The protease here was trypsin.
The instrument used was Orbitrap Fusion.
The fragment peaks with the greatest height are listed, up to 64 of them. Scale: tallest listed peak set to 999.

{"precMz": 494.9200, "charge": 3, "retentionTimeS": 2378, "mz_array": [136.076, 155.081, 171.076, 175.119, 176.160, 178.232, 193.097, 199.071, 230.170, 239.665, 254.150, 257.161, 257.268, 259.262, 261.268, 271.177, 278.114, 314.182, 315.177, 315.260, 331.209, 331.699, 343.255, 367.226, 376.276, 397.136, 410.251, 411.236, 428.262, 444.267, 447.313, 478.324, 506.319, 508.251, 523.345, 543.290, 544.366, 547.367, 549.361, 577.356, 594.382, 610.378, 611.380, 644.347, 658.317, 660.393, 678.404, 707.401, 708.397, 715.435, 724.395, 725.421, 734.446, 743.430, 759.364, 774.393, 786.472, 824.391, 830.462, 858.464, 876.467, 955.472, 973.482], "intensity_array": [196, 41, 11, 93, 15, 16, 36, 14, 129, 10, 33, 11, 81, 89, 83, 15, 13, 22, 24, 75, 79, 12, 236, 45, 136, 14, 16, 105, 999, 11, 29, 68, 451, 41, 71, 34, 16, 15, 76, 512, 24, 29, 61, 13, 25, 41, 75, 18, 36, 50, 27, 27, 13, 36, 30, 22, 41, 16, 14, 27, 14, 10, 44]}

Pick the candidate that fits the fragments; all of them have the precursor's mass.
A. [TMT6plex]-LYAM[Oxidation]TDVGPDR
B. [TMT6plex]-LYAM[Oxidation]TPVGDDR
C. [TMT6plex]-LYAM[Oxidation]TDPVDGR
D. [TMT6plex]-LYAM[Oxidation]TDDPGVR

D, i.e. [TMT6plex]-LYAM[Oxidation]TDDPGVR. Series b and y, matched ions: 8 for A, 7 for B, 8 for C and 10 for D.

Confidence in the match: 99%
Labelled peaks:
136.076	Imm-Y
155.081	int(PG)
175.119	y1
230.170	tag ion
254.150	int(PGV)
257.161	y2-NH3
314.182	y3-NH3
315.260	a1
331.209	y3
343.255	b1
410.251	y4-H2O
411.236	y4-NH3
428.262	y4
478.324	a2
506.319	b2
543.290	y5
549.361	a3
577.356	b3
658.317	y6
660.393	b4-CH4SO
724.395	b4
759.364	y7
876.467	b6-CH4SO